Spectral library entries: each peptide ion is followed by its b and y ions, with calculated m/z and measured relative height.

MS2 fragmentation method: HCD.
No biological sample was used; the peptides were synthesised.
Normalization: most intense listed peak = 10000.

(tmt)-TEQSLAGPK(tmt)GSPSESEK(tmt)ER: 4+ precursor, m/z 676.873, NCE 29
175.119/100 = y1
439.251/200 = y5++
616.007/200 = y13+++
677.381/10000 = y15+++
844.125/300 = b18+++
914.496/100 = b14++

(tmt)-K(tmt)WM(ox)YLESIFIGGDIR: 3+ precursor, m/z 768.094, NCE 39
175.119/2900 = y1
288.203/10000 = y2
294.218/800 = b1++
387.257/1200 = b2++
460.775/800 = b3++
517.273/900 = y5
542.307/600 = b4++
587.428/700 = b1
598.849/400 = b5++
630.357/700 = y6
663.370/900 = b6++
706.886/1100 = b7++
763.428/400 = b8++
773.507/300 = b2
777.425/1400 = y7
836.962/200 = b9++
890.509/500 = y8
920.543/100 = b3
977.541/1300 = y9
1106.584/1000 = y10
1219.668/600 = y11
1382.731/400 = y12

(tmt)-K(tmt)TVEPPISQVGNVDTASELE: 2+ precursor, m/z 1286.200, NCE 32
261.145/400 = y2
477.219/200 = y4
587.428/1000 = b1
649.304/200 = y6
688.476/500 = b2
764.331/100 = y7
769.471/2900 = b10++
787.544/1500 = b3
797.982/1600 = b11++
855.004/3999 = b12++
904.538/4099 = b13++
916.587/10000 = b4
962.051/3301 = b14++
1012.575/1700 = b15++
1013.640/500 = b5
1048.094/1100 = b16++
1091.610/800 = b17++
1156.131/1600 = b18++
1212.673/700 = b19++
1223.776/2000 = b7
1310.808/600 = b8
1438.867/1000 = b9
1537.935/1000 = b10
1594.957/200 = b11
1655.812/500 = y16
1709.000/300 = b12

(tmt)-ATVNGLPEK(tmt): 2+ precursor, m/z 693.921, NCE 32
301.207/2800 = b1
358.231/200 = y4++
376.276/3601 = y1
402.255/2300 = b2
501.323/1801 = b3
602.371/10000 = y3
615.366/1899 = b4
672.388/3000 = b5
715.455/700 = y4
772.477/1400 = y5
785.472/5200 = b6
886.520/1700 = y6
985.588/600 = y7
1011.567/800 = b8
1086.636/1000 = y8

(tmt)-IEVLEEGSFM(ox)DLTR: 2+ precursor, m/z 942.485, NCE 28
175.119/3101 = y1
343.254/6699 = b1
389.251/10000 = y3
472.297/9399 = b2
504.278/1899 = y4
571.365/6602 = b3
684.449/5400 = b4
813.492/4700 = b5
999.556/2000 = b7
1071.478/2700 = y9
1086.588/2400 = b8
1200.520/1600 = y10
1313.604/3799 = y11
1412.673/2800 = y12
1495.719/1801 = b11
1541.715/3401 = y13

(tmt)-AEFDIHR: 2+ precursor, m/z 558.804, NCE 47
175.119/10000 = y1
301.207/2100 = b1
312.178/1300 = y2
425.262/4399 = y3
430.250/3401 = b2
540.289/200 = y4
577.318/1000 = b3
687.357/500 = y5
692.345/9102 = b4
805.429/300 = b5
816.400/100 = y6

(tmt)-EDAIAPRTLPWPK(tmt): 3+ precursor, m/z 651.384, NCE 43
237.168/200 = y2++
359.213/1000 = b1
376.276/2200 = y1
473.328/10000 = y2
474.240/3601 = b2
491.780/800 = b7++
542.303/300 = b8++
545.277/3201 = b3
563.850/100 = y7++
598.845/300 = b9++
612.377/200 = y8++
647.372/300 = b10++
647.895/300 = y9++
658.361/2900 = b4
704.437/200 = y10++
729.398/3201 = b5
739.956/800 = y11++
756.461/1600 = y4
797.469/300 = y12++
826.451/100 = b6
869.545/200 = y5

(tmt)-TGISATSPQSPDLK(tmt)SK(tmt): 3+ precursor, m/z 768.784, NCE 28
331.218/1700 = b1
376.276/1500 = y1
388.239/2500 = b2
410.786/600 = y3++
463.308/3000 = y2
467.328/10000 = y4++
501.323/3301 = b3
524.842/300 = y5++
573.368/5298 = y6++
588.355/3000 = b4
616.884/2500 = y7++
659.393/3301 = b5
680.914/200 = y8++
729.440/5200 = y9++
760.440/3601 = b6
772.956/1899 = y10++
823.480/700 = y11++
847.472/5898 = b7
858.998/700 = y12++
902.514/1899 = y13++
921.522/1000 = b14++
933.650/1899 = y4
959.057/200 = y14++
965.038/300 = b15++
987.567/1100 = y15++
1048.677/800 = y5
1072.584/1400 = b9
1145.729/4399 = y6
1159.616/1400 = b10
1232.761/1899 = y7
1360.820/400 = y8
1371.695/2000 = b12
1457.873/2000 = y9
1484.779/200 = b13
1544.905/400 = y10
1645.953/500 = y11
1716.990/200 = y12

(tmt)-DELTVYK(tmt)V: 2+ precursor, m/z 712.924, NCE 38
345.197/7500 = b1
474.240/10000 = b2
475.344/4900 = y2
587.324/5400 = b3
638.407/7300 = y3
654.384/4199 = b7++
688.371/7998 = b4
737.476/3101 = y4
787.440/6001 = b5
838.524/3301 = y5
950.503/2900 = b6
951.608/1600 = y6
1080.650/1600 = y7